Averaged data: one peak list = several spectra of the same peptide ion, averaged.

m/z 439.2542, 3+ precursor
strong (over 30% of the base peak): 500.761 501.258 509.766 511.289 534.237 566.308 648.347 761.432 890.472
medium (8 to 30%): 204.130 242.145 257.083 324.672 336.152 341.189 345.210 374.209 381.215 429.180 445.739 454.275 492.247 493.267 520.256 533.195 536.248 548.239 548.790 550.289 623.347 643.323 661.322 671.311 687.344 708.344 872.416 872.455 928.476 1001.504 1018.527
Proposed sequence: ALLQEIHGLHGK, near certain
Theoretical neutral mass: 1314.7408 Da
Matched intensity: 66%
Bonds covered: 9 of 11
Labelled peaks: 204.130 [y2] | 242.145 [internal LQ] | 324.672 [y6(2+)] | 341.189 [y3] | 381.215 [y7(2+)] | 445.739 [y8(2+)] | 454.275 [y4] | 500.761 [y9-H2O(2+)] | 501.258 [y9-NH3(2+)] | 509.766 [y9(2+)] | 511.289 [y5] | 566.308 [y10(2+)] | 648.347 [y6] | 761.432 [y7] | 872.455 [y8-H2O] | 890.472 [y8] | 1001.504 [y9-NH3] | 1018.527 [y9]

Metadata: The sample derives from Zea mays. Fragmentation was done with CID.